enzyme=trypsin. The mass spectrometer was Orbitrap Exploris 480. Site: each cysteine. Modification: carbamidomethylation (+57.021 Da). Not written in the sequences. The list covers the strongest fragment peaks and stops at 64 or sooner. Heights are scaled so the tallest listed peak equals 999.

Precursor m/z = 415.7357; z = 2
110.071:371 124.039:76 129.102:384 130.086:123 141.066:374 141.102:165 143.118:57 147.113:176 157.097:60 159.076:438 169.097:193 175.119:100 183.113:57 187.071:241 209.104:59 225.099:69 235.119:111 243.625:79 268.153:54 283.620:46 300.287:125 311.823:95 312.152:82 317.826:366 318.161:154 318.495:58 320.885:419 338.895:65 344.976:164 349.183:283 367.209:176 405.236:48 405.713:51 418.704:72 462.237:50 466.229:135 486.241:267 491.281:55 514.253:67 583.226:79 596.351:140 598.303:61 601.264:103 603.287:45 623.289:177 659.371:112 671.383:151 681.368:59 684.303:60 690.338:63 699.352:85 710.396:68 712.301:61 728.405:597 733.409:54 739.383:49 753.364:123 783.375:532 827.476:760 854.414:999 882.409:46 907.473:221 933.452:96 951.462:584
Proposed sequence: PHAHAVAK
Certainty: toss-up, 55%
Could also be: something else (toss-up, 45%)
Marked peaks: 147.113 -> y1 +K | 596.351 -> y6 | 733.409 -> y7 +H | 367.209 -> y7^2 | 235.119 -> b2 +PH | 514.253 -> b5 +AHA | 129.102 -> y1-H2O | 130.086 -> y1-NH3 | 110.071 -> imm(H)